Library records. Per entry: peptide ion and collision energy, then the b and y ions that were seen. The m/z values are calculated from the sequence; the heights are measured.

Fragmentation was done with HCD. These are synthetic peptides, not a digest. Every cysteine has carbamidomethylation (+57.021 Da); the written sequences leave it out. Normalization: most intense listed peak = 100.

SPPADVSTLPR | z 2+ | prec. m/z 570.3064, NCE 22
175.119:1 [y1]
185.092:42 [b2]
272.172:6 [y2]
282.145:3 [b3]
353.182:5 [b4]
385.256:2 [y3]
468.209:5 [b5]
478.264:55 [y9 2+]
486.303:3 [y4]
526.790:36 [y10 2+]
567.277:8 [b6]
573.336:13 [y5]
654.309:2 [b7]
672.404:7 [y6]
755.357:1 [b8]
787.431:9 [y7]
858.468:8 [y8]
868.441:4 [b9]
955.521:100 [y9]

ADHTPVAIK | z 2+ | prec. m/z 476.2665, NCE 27
147.113:100 [y1]
187.071:12 [b2]
213.093:12 [b4 2+]
260.197:19 [y2]
324.130:19 [b3]
383.235:61 [y7 2+]
425.178:20 [b4]
440.748:31 [y8 2+]
628.403:19 [y6]
692.336:34 [b7]
805.420:23 [b8]

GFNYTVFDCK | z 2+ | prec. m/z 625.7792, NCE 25
147.113:7 [y1]
205.097:47 [b2]
307.143:53 [y2]
319.140:57 [b3]
334.657:1 [y5 2+]
385.181:1 [y6 2+]
422.170:32 [y3]
466.713:2 [y7 2+]
482.203:12 [b4]
523.734:7 [y8 2+]
569.239:72 [y4]
583.251:7 [b5]
597.268:1 [y9 2+]
668.307:58 [y5]
682.320:3 [b6]
769.355:100 [y6]
829.388:1 [b7]
932.418:43 [y7]
944.415:1 [b8]
1046.461:40 [y8]
1104.446:1 [b9]

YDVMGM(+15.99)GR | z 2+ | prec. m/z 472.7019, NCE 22
175.119:1 [y1]
232.140:3 [y2]
279.098:80 [b2]
284.123:1 [y5 2+]
333.657:26 [y6 2+]
378.166:47 [b3]
379.176:10 [y3]
436.197:73 [y4]
509.206:6 [b4]
566.228:1 [b5]
567.238:100 [y5]
666.306:82 [y6]
781.333:34 [y7]

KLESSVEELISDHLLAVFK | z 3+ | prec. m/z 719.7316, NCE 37
147.113:68 [y1]
197.128:3 [y3 2+]
242.186:18 [b2]
294.181:100 [y2]
371.229:15 [b3]
387.206:3 [b7 2+]
393.250:21 [y3]
414.261:16 [y7 2+]
451.727:7 [b8 2+]
458.261:7 [b4]
464.287:34 [y4]
471.774:3 [y8 2+]
515.290:16 [y9 2+]
545.293:10 [b5]
571.832:10 [y10 2+]
577.371:34 [y5]
608.327:3 [b11 2+]
628.374:6 [y11 2+]
644.361:28 [b6]
690.455:24 [y6]
734.370:52 [b13 2+]
773.404:33 [b7]
790.912:36 [b14 2+]
827.514:29 [y7]
847.454:23 [b15 2+]
850.467:7 [y15 2+]
882.973:21 [b16 2+]
893.983:4 [y16 2+]
902.447:73 [b8]
942.541:16 [y8]
958.504:3 [y17 2+]
1015.531:37 [b9]
1029.573:70 [y9]
1128.615:10 [b10]
1142.657:34 [y10]
1255.741:11 [y11]
1330.674:21 [b12]
1384.783:10 [y12]
1513.826:11 [y13]

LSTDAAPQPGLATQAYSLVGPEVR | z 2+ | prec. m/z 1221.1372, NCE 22
175.119:7 [y1]
274.187:3 [y2]
403.230:1 [y3]
500.283:18 [y4]
557.304:100 [y5]
656.373:19 [y6]
769.457:7 [y7]
856.489:18 [y8]
942.005:3 [y18 2+]
1019.552:12 [y9]
1070.555:4 [y21 2+]
1090.589:11 [y10]
1218.648:14 [y11]
1223.627:9 [b13]
1351.685:6 [b14]
1422.722:5 [b15]
1585.786:4 [b16]
1785.902:2 [b18]
1785.949:2 [y17]
1884.970:11 [b19]

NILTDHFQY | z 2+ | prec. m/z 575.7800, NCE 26
182.081:13 [y1]
228.134:41 [b2]
310.140:1 [y2]
341.218:9 [b3]
442.266:1 [b4]
457.208:2 [y3]
462.217:2 [y7 2+]
485.243:2 [b8 2+]
518.759:1 [y8 2+]
594.267:3 [y4]
694.352:1 [b6]
709.294:5 [y5]
810.342:29 [y6]
841.420:3 [b7]
923.426:100 [y7]
969.479:11 [b8]
1036.510:1 [y8]

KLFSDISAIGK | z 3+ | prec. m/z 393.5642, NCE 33
147.113:56 [y1]
204.134:100 [y2]
242.186:19 [b2]
317.218:49 [y3]
388.255:36 [y4]
389.255:16 [b3]
475.287:61 [y5]
476.287:40 [b4]
591.314:76 [b5]
704.398:11 [b6]

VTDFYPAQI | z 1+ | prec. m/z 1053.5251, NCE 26
260.160:11 [y2]
316.150:3 [b3]
331.198:3 [y3]
428.250:100 [y4]
463.219:7 [b4]
591.314:13 [y5]
626.282:11 [b5]
723.335:2 [b6]
738.382:1 [y6]
794.372:3 [b7]
922.430:7 [b8]

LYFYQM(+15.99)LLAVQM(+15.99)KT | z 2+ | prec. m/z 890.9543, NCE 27
248.160:29 [y2]
277.155:94 [b2]
395.196:47 [y3]
424.223:55 [b3]
460.268:2 [y8 2+]
523.254:89 [y4]
587.286:9 [b4]
597.815:12 [y10 2+]
622.323:66 [y5]
679.346:14 [y11 2+]
693.360:100 [y6]
715.345:11 [b5]
752.881:22 [y12 2+]
806.444:48 [y7]
834.412:7 [y13 2+]
862.380:18 [b6]
919.528:32 [y8]
975.464:28 [b7]
1066.563:37 [y9]
1088.548:20 [b8]
1159.586:22 [b9]
1194.622:31 [y10]
1258.654:14 [b10]
1357.685:27 [y11]
1386.713:3 [b11]
1504.754:14 [y12]
1533.748:1 [b12]

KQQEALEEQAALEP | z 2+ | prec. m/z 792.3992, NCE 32
116.071:100 [y1]
245.113:11 [y2]
257.161:6 [b2]
385.219:12 [b3]
414.217:9 [b7 2+]
478.738:25 [b8 2+]
514.262:19 [b4]
542.767:40 [b9 2+]
578.286:70 [b10 2+]
585.299:29 [b5]
613.804:14 [b11 2+]
670.346:3 [b12 2+]
698.383:38 [b6]
827.426:43 [b7]
956.468:22 [b8]
1084.527:12 [b9]
1155.564:14 [b10]
1226.601:33 [b11]
1339.685:8 [b12]
1468.728:2 [b13]

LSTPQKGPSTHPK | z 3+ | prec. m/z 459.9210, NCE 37
147.113:14 [y1]
201.123:16 [b2]
244.166:100 [y2]
285.156:1 [y5 2+]
333.682:4 [y6 2+]
362.193:2 [y7 2+]
381.224:10 [y3]
426.240:8 [y8 2+]
482.272:11 [y4]
490.270:6 [y9 2+]
538.796:44 [y10 2+]
567.799:1 [b11 2+]
569.304:8 [y5]
589.320:5 [y11 2+]
616.325:1 [b12 2+]
632.836:2 [y12 2+]
666.357:20 [y6]
723.378:63 [y7]
851.473:35 [y8]
979.532:4 [y9]
1076.585:6 [y10]